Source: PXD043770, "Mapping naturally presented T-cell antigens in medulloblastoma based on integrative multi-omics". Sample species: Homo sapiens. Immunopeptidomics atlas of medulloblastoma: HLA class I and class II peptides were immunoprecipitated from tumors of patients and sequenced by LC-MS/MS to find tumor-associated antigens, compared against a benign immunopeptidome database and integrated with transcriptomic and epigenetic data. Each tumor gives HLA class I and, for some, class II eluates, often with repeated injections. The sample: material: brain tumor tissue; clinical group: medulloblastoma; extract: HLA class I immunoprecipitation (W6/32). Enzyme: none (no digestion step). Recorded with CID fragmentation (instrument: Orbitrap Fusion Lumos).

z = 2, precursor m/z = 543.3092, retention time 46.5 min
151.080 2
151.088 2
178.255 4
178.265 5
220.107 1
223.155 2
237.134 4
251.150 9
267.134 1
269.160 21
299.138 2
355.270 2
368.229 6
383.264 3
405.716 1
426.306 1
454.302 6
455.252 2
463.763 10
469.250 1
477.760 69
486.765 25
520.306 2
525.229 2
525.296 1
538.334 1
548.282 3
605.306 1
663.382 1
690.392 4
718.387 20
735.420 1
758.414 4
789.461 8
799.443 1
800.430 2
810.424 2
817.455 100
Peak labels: 269.160 is y2; 368.229 is y3; 538.334 is y5; 548.282 is b4; 605.306 is b5; 718.387 is b6; 817.455 is b7; 477.760 is b8++; 251.150 is y2-H2O; 799.443 is b7-H2O; 800.430 is b7-NH3; 469.250 is b8-NH3++; 690.392 is a6; 789.461 is a7; 237.134 is int(VH)
Leading candidate: RYVEGIVHL [99%]
Modifications: none
Elemental formula: C50H80N14O13
Mass error: +0.8 ppm
Bonds covered: 5 of 8
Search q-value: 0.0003
Observed mass: 1084.604 Da